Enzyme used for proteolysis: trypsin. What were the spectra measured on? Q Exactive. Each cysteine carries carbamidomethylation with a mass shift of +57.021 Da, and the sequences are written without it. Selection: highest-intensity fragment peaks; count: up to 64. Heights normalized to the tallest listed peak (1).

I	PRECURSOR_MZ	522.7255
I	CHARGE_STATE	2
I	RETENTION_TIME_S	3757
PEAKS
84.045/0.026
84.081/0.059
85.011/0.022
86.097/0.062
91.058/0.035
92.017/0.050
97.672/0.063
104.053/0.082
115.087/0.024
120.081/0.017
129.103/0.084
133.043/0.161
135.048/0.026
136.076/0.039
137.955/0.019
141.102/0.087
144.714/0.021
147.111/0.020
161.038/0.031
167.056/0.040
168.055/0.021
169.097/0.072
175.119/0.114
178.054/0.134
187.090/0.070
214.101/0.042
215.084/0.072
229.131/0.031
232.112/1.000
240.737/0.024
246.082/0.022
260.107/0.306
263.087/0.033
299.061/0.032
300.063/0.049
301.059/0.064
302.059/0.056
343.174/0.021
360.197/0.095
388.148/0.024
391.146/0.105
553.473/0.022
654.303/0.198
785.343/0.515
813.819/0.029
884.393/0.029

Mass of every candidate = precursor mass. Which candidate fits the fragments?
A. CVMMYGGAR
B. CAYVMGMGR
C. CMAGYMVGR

CVMMYGGAR, option A.

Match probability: 99%
Explained peaks: {"104.05": "imm M", "133.04": "a1+", "136.08": "imm Y", "175.12": "y1+", "229.13": "y2-NH3+", "232.11": "a2+", "260.11": "b2+", "263.09": "internal-MM", "343.17": "y4-NH3+", "360.20": "y4+", "391.15": "b3+", "654.30": "y6+", "785.34": "y7+"}